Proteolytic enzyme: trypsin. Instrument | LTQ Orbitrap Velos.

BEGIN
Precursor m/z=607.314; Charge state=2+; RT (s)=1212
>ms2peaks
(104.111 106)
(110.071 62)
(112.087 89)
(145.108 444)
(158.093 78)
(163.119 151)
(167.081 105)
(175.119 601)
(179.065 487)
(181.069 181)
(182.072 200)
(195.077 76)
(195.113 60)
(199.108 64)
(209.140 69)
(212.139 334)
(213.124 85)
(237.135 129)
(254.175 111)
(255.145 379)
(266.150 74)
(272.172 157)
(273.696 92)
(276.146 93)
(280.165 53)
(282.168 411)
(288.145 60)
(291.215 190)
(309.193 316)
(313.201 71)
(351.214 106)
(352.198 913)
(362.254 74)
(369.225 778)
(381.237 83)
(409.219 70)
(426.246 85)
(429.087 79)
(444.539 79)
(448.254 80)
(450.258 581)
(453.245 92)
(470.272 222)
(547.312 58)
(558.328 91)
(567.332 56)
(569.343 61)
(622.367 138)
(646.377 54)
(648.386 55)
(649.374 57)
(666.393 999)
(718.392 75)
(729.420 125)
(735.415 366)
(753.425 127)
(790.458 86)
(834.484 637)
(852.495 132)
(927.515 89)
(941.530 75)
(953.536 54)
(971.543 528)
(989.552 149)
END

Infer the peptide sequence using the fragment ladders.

A neutral mass of 1212.613 Da follows from the precursor at m/z 607.314 with charge 2+.

y series, read from the C-terminus, starting from water plus a proton (19.018):
y1 175.119: +156.101 = R
y2 272.172: +97.053 = P
y3 369.225: +97.053 = P
y4 470.272: +101.047 = T
y5 569.343: +99.071 = V
y6 666.393: +97.050 = P
How far from the last y ion to MH+? 547.23 = unidentified residues

b ions read from the N-terminal end; the starting point is a proton (1.007):
b1 282.168: +281.161 = H with the terminal +144.10
b2 381.237: +99.069 = V

From b 381.237, y 666.393 and the neutral mass: 167.00 = S(+79.97)

The sequence assigned to this spectrum is [+144.1021]-HVS[+79.9663]PVTPPR, and its computed mass is 1212.614 Da.

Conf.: firm, 99%
Identified fragments: 175.119 = y1, 272.172 = y2, 369.225 = y3, 470.272 = y4, 569.343 = y5, 666.393 = y6, 282.168 = b1, 381.237 = b2, 158.093 = y1-NH3, 255.145 = y2-NH3, 351.214 = y3-H2O, 352.198 = y3-NH3, 453.245 = y4-NH3, 648.386 = y6-H2O, 649.374 = y6-NH3, 735.415 = y7-H3PO4, 834.484 = y8-H3PO4, 450.258 = b3-H3PO4, 547.312 = b4-H3PO4, 646.377 = b5-H3PO4, 941.530 = b8-H3PO4, 254.175 = a1, 558.328 = precursor-H3PO4++, 195.113 = int(PP), 199.108 = int(TP), 110.071 = Imm-H, 112.087 = Imm-R-NH3, 145.108 = intact tag